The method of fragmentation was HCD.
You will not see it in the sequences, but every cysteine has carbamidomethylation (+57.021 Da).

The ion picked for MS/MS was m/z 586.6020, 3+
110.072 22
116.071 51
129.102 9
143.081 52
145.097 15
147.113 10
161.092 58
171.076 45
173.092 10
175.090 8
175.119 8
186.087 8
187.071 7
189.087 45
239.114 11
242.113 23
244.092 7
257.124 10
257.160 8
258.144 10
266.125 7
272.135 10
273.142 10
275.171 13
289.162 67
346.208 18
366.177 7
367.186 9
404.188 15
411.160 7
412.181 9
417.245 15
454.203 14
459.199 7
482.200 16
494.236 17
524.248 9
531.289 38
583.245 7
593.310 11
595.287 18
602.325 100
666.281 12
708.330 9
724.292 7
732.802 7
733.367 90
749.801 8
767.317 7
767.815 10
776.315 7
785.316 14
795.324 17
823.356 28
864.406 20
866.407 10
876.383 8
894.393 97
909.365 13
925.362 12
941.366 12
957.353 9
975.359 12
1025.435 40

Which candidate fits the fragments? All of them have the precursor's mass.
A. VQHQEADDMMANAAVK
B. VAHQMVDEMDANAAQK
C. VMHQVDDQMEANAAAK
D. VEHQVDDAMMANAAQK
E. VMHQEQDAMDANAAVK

Pick D, VEHQVDDAMMANAAQK. Matched b and y fragment ions: 1 for A, 6 for B, 2 for C, 16 for D and 1 for E.

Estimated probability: 0.99
Assignments:
y1 147.113
y2 275.171
y3 346.208
y4 417.245
y5 531.289
y6 602.325
y7 733.367
y7^2+ 367.186
y8 864.406
b3 366.177
b4 494.236
b6 708.330
b7 823.356
b7^2+ 412.181
b8 894.393
b9 1025.435
y1-H2O 129.102
y2-H2O 257.160
y2-NH3 258.144
b8-H2O 876.383
internal-AA 143.081
internal-AN 186.087
internal-DA 187.071
internal-ANA 257.124
internal-HQ 266.125
H immonium 110.072